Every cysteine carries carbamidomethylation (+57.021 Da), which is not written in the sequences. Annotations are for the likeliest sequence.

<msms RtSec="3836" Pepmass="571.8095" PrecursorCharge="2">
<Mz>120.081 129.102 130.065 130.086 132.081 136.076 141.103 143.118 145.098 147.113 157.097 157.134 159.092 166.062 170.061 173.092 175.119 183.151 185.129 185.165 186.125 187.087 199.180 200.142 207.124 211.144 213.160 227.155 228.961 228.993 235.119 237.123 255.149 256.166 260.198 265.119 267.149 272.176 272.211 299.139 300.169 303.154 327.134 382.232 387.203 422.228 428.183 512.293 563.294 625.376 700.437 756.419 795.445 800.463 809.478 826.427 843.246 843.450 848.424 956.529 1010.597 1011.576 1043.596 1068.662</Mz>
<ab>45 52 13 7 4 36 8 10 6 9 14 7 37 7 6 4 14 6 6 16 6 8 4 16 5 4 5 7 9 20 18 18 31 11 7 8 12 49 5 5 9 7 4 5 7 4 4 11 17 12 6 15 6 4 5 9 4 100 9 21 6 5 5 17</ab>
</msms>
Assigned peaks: 175.12 y_1 +R; 512.29 y_4 +SHL; 625.38 y_5 +L; 756.42 y_6 +M; 843.45 y_7 +S; 422.23 y_7^2+; 956.53 y_8 +L; 300.17 b_2 +WL; 387.20 b_3 +S; 826.43 y_7-17; 272.18 a_2; 563.29 precursor-17^2+; 159.09 immonium W
Assignment: WLSMLSHLR (high, 99%)
Elemental formula: C52H83N15O12S | Monoisotopic mass: 1141.6066 Da | Explained intensity: 36% | Precursor neutral mass: 1141.604 Da | Termini: one end was not made by the enzyme

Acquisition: Recorded for this sample: organism: Metallosphaera javensis; material: whole cells; treatment: none (host monoculture). For digestion, trypsin was used. Setup: Orbitrap Exploris 480, HCD.